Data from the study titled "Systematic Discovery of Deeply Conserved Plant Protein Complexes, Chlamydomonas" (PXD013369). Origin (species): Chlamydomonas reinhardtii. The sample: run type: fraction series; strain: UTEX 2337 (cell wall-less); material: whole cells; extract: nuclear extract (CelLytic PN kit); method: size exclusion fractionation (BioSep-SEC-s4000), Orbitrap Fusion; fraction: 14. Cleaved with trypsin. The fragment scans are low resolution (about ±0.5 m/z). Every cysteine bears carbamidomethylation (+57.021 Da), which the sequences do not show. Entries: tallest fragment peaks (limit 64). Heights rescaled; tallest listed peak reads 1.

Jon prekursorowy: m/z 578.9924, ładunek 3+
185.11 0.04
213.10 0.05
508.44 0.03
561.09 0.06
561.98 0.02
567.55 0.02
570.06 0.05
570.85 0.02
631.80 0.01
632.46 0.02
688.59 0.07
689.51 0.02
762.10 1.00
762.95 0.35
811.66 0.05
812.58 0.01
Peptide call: IVFIRPGMEDLIFGK
Certainty: good
Close rivals: none
Elemental formula: C82H131N19O20S
Calculated mass: 1733.9538 Da
Precursor mass error: +0.9 ppm
Explained intensity: 68%
Protein match: Large ribosomal subunit protein bL28c (CHLRE_06g265800v5, A8HWS8)
Residues: 163-177
Taxon: Chlamydomonas reinhardtii
Measured neutral mass: 1733.955 Da
Peaks accounted for: 185.11 a2 | 213.10 b2 | 508.44 y13(3+) | 688.59 y12(2+) | 762.10 y13(2+) | 811.66 y14(2+)